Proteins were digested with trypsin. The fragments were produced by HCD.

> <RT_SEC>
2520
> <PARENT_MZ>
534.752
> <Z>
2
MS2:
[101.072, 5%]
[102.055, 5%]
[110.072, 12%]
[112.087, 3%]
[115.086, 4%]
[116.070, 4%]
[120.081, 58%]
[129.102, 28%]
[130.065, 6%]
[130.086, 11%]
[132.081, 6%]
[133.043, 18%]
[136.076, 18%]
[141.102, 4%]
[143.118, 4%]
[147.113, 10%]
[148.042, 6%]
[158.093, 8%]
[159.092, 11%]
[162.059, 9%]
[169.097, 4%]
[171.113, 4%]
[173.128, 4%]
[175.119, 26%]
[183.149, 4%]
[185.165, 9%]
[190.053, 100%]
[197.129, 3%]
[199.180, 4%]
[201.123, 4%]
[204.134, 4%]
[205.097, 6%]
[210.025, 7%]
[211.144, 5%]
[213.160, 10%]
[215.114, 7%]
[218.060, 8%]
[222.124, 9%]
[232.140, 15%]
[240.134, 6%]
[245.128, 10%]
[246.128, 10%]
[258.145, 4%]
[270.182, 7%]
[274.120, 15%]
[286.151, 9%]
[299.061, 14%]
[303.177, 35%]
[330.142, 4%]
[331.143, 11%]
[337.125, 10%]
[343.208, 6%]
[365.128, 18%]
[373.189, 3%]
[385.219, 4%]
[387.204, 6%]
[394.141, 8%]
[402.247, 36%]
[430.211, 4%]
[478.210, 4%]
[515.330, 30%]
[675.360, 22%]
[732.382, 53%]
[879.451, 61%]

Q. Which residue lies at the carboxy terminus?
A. Arginine (R).

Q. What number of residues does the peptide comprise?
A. 9 amino acid residues.

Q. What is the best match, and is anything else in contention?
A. [+42.0106]-M[+15.9949]FGC[+57.0215]LVAGR - 99%

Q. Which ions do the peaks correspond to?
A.
112.09 → imm R-17
120.08 → imm F
133.04 → imm C(cam)
143.12 → int(VA-28)
158.09 → y1-17
162.06 → a1
171.11 → int(VA)
175.12 → y1
185.17 → int(LV-28)
190.05 → b1
205.10 → int(FG)
213.16 → int(LV)
215.11 → y2-17
218.06 → int(GC[+57.0215])
232.14 → y2
246.13 → int(C[+57.0215]L-28)
274.12 → int(C[+57.0215]L)
286.15 → y3-17
303.18 → y3
330.14 → b3-64
331.14 → int(GC[+57.0215]L)
337.13 → b2
365.13 → int(FGC[+57.0215])
373.19 → int(C[+57.0215]LV)
385.22 → y4-17
394.14 → b3
402.25 → y4
430.21 → int(GC[+57.0215]LV)
478.21 → int(FGC[+57.0215]L)
515.33 → y5
675.36 → y6
732.38 → y7
879.45 → y8

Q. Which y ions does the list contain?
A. y1, y2, y3, y4, y5, y6, y7 and y8.

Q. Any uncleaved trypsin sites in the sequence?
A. No.

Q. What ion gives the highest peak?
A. The ion at m/z 190.053 is b1, corresponding to the first residue (M), charge 1+.